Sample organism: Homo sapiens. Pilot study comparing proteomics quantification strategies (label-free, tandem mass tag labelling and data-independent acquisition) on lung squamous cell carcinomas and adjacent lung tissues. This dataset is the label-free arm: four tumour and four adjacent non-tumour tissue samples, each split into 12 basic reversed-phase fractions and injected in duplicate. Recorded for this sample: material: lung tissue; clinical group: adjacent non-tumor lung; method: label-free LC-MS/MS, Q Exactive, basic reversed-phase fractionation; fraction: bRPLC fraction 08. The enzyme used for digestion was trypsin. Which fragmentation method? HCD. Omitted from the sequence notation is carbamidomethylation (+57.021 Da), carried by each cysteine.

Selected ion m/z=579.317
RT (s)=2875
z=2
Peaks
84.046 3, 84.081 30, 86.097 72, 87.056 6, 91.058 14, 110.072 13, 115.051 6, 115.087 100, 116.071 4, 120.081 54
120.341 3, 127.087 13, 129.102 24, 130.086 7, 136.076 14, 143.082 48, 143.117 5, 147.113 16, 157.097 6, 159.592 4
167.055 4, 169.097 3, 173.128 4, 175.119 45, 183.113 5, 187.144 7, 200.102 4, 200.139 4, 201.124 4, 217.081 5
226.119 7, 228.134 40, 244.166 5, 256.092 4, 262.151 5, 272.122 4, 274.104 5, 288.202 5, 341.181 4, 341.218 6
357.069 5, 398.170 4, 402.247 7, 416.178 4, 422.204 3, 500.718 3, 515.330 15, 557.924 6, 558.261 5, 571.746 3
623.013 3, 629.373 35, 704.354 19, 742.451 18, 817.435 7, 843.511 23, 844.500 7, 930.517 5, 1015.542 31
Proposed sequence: (+43.01)-VGDTLNLNLR - confident
Mods: carbamylation on the N-terminus
Calculated monoisotopic mass: 1156.6200 Da
Share of listed intensity explained: 55%
Backbone bonds with an ion: 9 of 9
Neutral mass: 1156.619 Da
Peak identities: y1 at 175.119; y2 at 288.202; y3 at 402.247; y4 at 515.330; y5 at 629.373; y6 at 742.451; y7 at 843.511; b1 at 143.082; b2 at 200.102; b4 at 416.178; b4-H2O at 398.170; a1 at 115.087; internal-LN-CO at 200.139; internal-DT at 217.081; internal-LN at 228.134; internal-GDT-H2O at 256.092; internal-GDT at 274.104; internal-LNL at 341.218; L/I immonium at 86.097; N immonium at 87.056